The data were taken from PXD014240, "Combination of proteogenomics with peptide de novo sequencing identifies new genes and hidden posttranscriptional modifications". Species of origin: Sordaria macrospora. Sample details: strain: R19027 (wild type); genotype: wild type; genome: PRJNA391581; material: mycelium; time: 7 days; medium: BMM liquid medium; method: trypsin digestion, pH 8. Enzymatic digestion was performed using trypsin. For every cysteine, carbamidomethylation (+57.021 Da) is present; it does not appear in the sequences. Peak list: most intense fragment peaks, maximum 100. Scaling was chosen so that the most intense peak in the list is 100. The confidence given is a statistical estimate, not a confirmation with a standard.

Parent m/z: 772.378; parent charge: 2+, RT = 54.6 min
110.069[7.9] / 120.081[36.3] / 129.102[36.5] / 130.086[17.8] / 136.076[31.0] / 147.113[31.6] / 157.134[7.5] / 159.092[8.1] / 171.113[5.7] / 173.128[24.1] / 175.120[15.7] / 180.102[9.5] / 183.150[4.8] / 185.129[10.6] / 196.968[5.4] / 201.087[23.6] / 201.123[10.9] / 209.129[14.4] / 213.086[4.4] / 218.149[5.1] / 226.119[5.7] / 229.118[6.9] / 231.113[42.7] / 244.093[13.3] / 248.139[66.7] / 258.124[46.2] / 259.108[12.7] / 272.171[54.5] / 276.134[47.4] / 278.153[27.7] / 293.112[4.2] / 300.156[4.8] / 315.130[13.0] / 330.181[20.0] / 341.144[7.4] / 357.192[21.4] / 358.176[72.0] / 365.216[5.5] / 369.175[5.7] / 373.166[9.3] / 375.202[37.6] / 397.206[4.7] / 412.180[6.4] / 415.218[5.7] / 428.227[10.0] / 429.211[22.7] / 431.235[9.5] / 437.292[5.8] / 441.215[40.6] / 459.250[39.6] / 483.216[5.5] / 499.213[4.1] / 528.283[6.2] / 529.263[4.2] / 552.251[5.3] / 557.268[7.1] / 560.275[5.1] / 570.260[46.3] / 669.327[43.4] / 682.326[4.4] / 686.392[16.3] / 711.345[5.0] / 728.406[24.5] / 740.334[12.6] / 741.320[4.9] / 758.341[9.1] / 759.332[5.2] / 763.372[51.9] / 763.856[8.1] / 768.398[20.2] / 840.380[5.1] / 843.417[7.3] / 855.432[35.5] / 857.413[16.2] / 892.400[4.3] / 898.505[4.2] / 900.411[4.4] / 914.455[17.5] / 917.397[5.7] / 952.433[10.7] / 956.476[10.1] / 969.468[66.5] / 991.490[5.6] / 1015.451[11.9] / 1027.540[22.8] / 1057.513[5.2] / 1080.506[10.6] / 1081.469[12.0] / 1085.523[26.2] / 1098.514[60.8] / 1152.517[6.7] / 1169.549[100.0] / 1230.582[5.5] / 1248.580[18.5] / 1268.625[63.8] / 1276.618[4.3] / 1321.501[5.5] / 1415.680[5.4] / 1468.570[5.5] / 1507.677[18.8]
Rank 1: QFVAENSVVEYMK
Probability: 99%
Monoisotopic mass: 1542.7388 Da
Intensity explained: 69%
From protein: Cullin-1 (SMACR_07196, A0A8S8ZRM1)
Neutral mass: 1542.741 Da
Order taken from the database: none
Peaks accounted for:
ion	m/z
F immonium	120.081
y_1-H2O	129.102
y_1-NH3	130.086
Y immonium	136.076
y_1	147.113
int VA	171.113
int AE	201.087
int VE-CO	201.123
int VE	229.118
int EN	244.093
a_2	248.139
b_2-H2O	258.124
b_2-NH3	259.108
b_2	276.134
y_2	278.153
int EY	293.112
int VAE	300.156
int AEN	315.130
b_3-H2O	357.192
b_3-NH3	358.176
b_3	375.202
int SVVE	415.218
b_4-H2O	428.227
b_4-NH3	429.211
y_3	441.215
y_4-H2O	552.251
b_5-H2O	557.268
y_4	570.260
y_5	669.327
b_7-H2O	758.341
b_7-NH3	759.332
parent-H2O++	763.372
parent-NH3++	763.856
y_6	768.398
y_7	855.432
b_8-H2O	857.413
y_8-NH3	952.433
b_9-H2O	956.476
y_8	969.468
y_9-H2O	1080.506
b_10-H2O	1085.523
y_9	1098.514
y_10-NH3	1152.517
y_10	1169.549
b_11-H2O	1248.580
y_11	1268.625
y_12	1415.680